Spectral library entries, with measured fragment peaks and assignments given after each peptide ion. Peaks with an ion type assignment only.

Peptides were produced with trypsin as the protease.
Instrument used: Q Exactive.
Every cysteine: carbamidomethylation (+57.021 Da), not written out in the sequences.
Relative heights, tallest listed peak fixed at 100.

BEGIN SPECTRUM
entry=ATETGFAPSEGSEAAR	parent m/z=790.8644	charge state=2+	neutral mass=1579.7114
m/z,intensité,attribution
120.080,5,Imm-F
155.082,4,b(2)-H2O
175.120,3,y(1)
185.093,2,int. PS
213.087,3,int. TE-H2O
231.098,1,int. TE
284.125,5,b(3)-H2O
306.145,4,int. TGF
317.195,2,y(3)
403.148,1,int. EGSE
452.211,2,y(9)++
561.271,1,y(11)++
589.260,2,b(6)-H2O
590.291,8,y(6)
660.299,3,b(7)-H2O
719.334,2,y(7)
806.364,5,y(8)
885.407,4,y(9)-H2O
886.392,3,y(9)-NH3
903.418,100,y(9)
974.452,35,y(10)
1121.519,12,y(11)
1178.545,25,y(12)
1279.594,10,y(13)
END SPECTRUM
Posterior probability: 0.99

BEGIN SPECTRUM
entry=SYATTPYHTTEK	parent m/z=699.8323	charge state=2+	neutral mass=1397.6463
m/z,intensité,attribution
110.071,5,Imm-H
129.102,10,y(1)-H2O
130.086,6,y(1)-NH3
136.076,8,Imm-Y
147.113,5,y(1)
207.113,3,int. YA-CO
223.108,99,a(2)
235.108,2,int. YA
251.103,49,b(2)
258.146,2,y(2)-H2O
322.140,15,b(3)
398.182,4,int. PYH
438.218,7,y(7)++
478.252,7,y(4)
499.231,5,int. TPYH
597.301,4,y(5)-H2O
615.310,36,y(5)
729.324,13,int. PYHTTE
778.374,6,y(6)
857.413,14,y(7)-H2O
875.427,100,y(7)
976.472,19,y(8)
1077.522,26,y(9)
1130.552,6,y(10)-H2O
1148.554,26,y(10)
END SPECTRUM
Posterior probability: 0.99

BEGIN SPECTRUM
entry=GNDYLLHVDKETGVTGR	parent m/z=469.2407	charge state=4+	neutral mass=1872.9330
m/z,intensité,attribution
102.055,9,Imm-E
110.071,100,Imm-H
136.075,90,Imm-Y
155.045,33,b(2)-NH3
158.092,14,y(1)-NH3
159.076,9,int. TG
172.071,25,b(2)
175.119,22,y(1)
209.139,42,int. HV-CO
215.113,6,y(2)-NH3
223.154,9,int. LH-CO
232.140,18,y(2)
237.134,26,int. HV
244.128,6,int. DK
249.159,14,int. YL-CO
251.102,52,int. DY-CO
251.149,35,int. LH
258.144,6,int. KE
270.071,10,b(3)-NH3
277.154,6,int. YL
279.097,22,int. DY
316.161,10,y(3)-NH3
333.187,70,y(3)
350.218,11,int. LHV
352.160,11,int. HVD
364.233,20,int. LLH
392.180,7,int. DYL
432.255,20,y(4)
465.243,7,int. LHVD
481.745,7,y(9)++
489.277,75,y(5)
590.324,73,y(6)
590.806,7,y(11)-H2O++
701.360,8,y(7)-H2O
719.368,36,y(7)
847.460,28,y(8)
962.490,46,y(9)
1061.554,55,y(10)
1180.603,18,y(11)-H2O
1198.610,98,y(11)
1311.690,19,y(12)
END SPECTRUM
Posterior probability: 0.99

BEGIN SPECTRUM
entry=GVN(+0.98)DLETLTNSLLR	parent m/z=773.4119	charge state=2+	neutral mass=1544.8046
m/z,intensité,attribution
129.102,33,a(2)
157.097,22,b(2)
175.119,15,y(1)
201.123,8,int. SL
229.118,5,int. DL
243.134,4,int. LE
272.124,5,b(3)
288.203,5,y(2)
344.146,4,int. N(+0.98)DL
387.150,8,b(4)
401.289,4,y(3)
472.238,4,a(5)
488.320,20,y(4)
500.237,3,b(5)
602.364,12,y(5)
686.385,4,y(6)-NH3
703.410,36,y(6)
816.496,25,y(7)
899.532,5,y(8)-H2O
900.520,6,y(8)-NH3
917.542,64,y(8)
1028.577,11,y(9)-H2O
1029.565,23,y(9)-NH3
1046.586,100,y(9)
1142.652,4,y(10)-NH3
1159.670,15,y(10)
1274.690,11,y(11)
1389.724,16,y(12)
END SPECTRUM
Posterior probability: 0.99

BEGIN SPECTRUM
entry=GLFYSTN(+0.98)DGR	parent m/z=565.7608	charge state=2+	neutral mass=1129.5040
m/z,intensité,attribution
86.097,41,Imm-L/I
120.081,100,Imm-F
136.076,38,Imm-Y
143.118,25,a(2)
158.093,4,y(1)-NH3
171.113,10,b(2)
175.119,8,y(1)
215.114,2,y(2)-NH3
223.108,2,int. YS-CO
232.141,42,y(2)
251.103,2,int. YS
283.144,24,int. FY-CO
311.140,4,int. FY
318.182,10,b(3)
347.168,40,y(3)
444.186,2,y(4)-H2O
445.168,4,y(4)-NH3
462.195,18,y(4)
545.231,2,y(5)-H2O
563.244,16,y(5)
632.267,3,y(6)-H2O
650.275,55,y(6)
795.331,4,y(7)-H2O
813.338,38,y(7)
960.408,14,y(8)
END SPECTRUM
Posterior probability: 0.99